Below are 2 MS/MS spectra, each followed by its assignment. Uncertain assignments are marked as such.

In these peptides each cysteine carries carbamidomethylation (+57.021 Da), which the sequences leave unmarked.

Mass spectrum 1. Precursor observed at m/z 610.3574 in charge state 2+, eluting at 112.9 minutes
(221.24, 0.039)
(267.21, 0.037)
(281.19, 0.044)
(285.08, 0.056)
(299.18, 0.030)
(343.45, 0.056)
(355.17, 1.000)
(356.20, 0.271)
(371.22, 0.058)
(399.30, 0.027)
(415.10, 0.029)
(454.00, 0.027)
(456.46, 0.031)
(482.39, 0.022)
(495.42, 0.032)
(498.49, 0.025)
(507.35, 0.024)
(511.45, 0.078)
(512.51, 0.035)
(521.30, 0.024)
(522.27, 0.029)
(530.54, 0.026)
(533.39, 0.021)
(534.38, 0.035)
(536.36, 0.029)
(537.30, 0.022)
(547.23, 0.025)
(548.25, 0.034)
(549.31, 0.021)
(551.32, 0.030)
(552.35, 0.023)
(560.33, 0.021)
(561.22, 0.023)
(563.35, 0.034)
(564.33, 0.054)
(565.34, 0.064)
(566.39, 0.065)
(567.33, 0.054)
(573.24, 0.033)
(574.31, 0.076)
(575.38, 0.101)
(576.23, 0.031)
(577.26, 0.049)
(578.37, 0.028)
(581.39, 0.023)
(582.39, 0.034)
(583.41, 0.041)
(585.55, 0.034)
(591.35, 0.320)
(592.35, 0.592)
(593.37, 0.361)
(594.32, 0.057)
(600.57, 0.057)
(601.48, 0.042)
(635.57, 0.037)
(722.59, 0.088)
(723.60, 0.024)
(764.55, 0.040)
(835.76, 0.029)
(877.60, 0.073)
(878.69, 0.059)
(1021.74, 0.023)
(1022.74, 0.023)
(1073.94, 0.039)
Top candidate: VVDALHEIPVK [90%]
Peaks accounted for: 343.45 -> y3, 456.46 -> y4, 498.49 -> b5, 585.55 -> y5, 635.57 -> b6, 722.59 -> y6, 723.60 -> y6 M+1, 764.55 -> b7, 835.76 -> y7, 877.60 -> b8, 1021.74 -> y9

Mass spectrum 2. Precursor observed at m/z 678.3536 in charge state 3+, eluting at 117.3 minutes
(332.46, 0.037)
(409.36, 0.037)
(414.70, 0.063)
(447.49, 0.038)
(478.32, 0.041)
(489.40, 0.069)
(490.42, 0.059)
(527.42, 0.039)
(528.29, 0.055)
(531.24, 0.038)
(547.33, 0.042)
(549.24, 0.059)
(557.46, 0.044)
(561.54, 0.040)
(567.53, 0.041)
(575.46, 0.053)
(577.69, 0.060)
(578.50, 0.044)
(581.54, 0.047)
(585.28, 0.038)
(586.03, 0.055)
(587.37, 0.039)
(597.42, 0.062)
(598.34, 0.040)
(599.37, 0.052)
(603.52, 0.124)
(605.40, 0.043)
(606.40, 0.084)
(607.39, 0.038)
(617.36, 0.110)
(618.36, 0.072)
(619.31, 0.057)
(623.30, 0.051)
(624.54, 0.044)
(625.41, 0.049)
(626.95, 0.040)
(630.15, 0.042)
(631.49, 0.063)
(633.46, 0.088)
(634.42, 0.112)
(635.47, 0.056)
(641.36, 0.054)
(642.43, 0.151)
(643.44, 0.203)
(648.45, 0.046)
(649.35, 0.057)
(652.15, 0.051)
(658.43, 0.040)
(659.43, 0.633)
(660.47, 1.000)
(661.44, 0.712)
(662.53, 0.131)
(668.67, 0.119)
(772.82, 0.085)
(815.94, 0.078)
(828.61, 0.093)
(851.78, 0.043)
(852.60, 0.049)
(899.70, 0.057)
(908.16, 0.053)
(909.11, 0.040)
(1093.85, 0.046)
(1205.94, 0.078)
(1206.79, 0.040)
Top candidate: AFLASPEYVNLPINGN(deam)GKQ [55%]; alternatively AFLASPEYVNLPIN(deam)GNGKQ [35%]; alternatively AFLASPEYVN(deam)LPINGNGKQ [5%]
Peaks accounted for (first sequence): 447.49 -> y4, 587.37 -> b6, 603.52 -> b11++, 659.43 -> y12++, 772.82 -> y14++, 828.61 -> y8, 908.16 -> y17++

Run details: The sample under study is from Homo sapiens. The study compares the proteome of ruptured (ulcerated) regions of human carotid atherosclerotic plaques with stable plaque tissue from the same specimens, using the PROTOMAP approach. Conditions of this sample: material: carotid atherosclerotic plaque tissue; clinical group: carotid atherosclerosis; method: SDS-PAGE in-gel tryptic digest, label-free LC-MS/MS; fraction: gel band 19. The peptides result from digestion with trypsin. Spectra were acquired by CID fragmentation. The fragment scans are low resolution (about ±0.5 m/z).